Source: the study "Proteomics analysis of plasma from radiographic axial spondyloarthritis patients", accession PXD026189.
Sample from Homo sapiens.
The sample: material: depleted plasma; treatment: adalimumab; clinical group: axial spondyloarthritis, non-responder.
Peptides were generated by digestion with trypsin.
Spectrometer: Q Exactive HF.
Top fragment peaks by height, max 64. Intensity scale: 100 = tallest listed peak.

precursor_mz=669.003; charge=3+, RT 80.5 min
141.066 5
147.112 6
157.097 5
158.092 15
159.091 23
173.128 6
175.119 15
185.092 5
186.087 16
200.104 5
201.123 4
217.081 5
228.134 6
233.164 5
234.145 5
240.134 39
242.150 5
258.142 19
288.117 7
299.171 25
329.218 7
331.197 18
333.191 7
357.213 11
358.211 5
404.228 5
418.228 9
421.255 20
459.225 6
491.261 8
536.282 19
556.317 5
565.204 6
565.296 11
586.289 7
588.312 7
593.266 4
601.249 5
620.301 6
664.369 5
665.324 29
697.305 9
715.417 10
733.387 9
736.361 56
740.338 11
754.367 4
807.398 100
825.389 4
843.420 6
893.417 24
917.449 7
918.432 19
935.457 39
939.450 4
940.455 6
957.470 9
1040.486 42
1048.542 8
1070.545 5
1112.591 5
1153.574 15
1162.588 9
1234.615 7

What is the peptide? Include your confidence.
GSLVQASEANLQAAQ(deam)DFVR 99%

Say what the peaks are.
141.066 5 ?
147.112 6 ?
157.097 5 ?
158.092 15 y1-NH3
159.091 23 ?
173.128 6 SL-CO internal
175.119 15 y1
185.092 5 ?
186.087 16 AN internal
200.104 5 QA internal
201.123 4 SL internal
217.081 5 SE internal
228.134 6 VQ internal
233.164 5 ?
234.145 5 ?
240.134 39 b3-H2O
242.150 5 LQ internal
258.142 19 b3
288.117 7 ASE internal
299.171 25 VQA internal
329.218 7 a4
331.197 18 ?
333.191 7 ?
357.213 11 b4
358.211 5 ?
404.228 5 y3-NH3
418.228 9 ?
421.255 20 y3
459.225 6 y8-H2O 2+
491.261 8 ?
536.282 19 y4
556.317 5 ?
565.204 6 ?
565.296 11 ?
586.289 7 ?
588.312 7 ?
593.266 4 ?
601.249 5 ?
620.301 6 ?
664.369 5 ?
665.324 29 y5
697.305 9 ?
715.417 10 ?
733.387 9 ?
736.361 56 y6
740.338 11 ?
754.367 4 b8-H2O
807.398 100 y7
825.389 4 ?
843.420 6 b9
893.417 24 ?
917.449 7 y8-H2O
918.432 19 y8-NH3
935.457 39 y8
939.450 4 b10-H2O
940.455 6 ?
957.470 9 b10
1040.486 42 ?
1048.542 8 y9
1070.545 5 b11
1112.591 5 ?
1153.574 15 ?
1162.588 9 y10
1234.615 7 ?